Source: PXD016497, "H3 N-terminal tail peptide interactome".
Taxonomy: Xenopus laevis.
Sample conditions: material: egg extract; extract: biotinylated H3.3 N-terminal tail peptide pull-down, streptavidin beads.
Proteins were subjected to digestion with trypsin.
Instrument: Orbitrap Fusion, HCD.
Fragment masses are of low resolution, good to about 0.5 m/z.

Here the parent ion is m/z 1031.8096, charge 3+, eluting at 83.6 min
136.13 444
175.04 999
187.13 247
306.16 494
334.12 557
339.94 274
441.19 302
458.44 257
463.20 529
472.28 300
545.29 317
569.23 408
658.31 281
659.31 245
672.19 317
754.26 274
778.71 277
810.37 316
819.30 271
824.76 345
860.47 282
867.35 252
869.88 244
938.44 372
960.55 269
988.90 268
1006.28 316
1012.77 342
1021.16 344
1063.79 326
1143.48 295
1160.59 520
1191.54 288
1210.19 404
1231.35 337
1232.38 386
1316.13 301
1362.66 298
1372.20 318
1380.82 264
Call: FWEVISDEHGIDPTGSYQGDSDLQLER
How sure: 0.90
Elemental formula: C135H197N35O49
Theoretical neutral mass: 3092.3999 Da
Precursor error: +2.3 ppm
Share of listed intensity explained: 45%
Bond coverage: 10 of 26
Protein's organism: Xenopus laevis
Residues whose order the peaks leave open: F1-W2, V4-I5, S6-E8, G10-Y17, Q18-D20, S21-D22, Q24-E26
Matched peaks: 175.04 y1 +R, 545.29 y4 +QLE, 658.31 y5 +L, 860.47 y7 +SD, 1160.59 y10 +QGD, 1210.19 y22^2, 1316.13 y24^2 +VI, 1380.82 y25^2 +E, 334.12 b2 +FW, 463.20 b3 +E, 1006.28 b8, 1143.48 b9 +H, 754.26 b13-H2O^2, 306.16 a2, 136.13 imm(Y)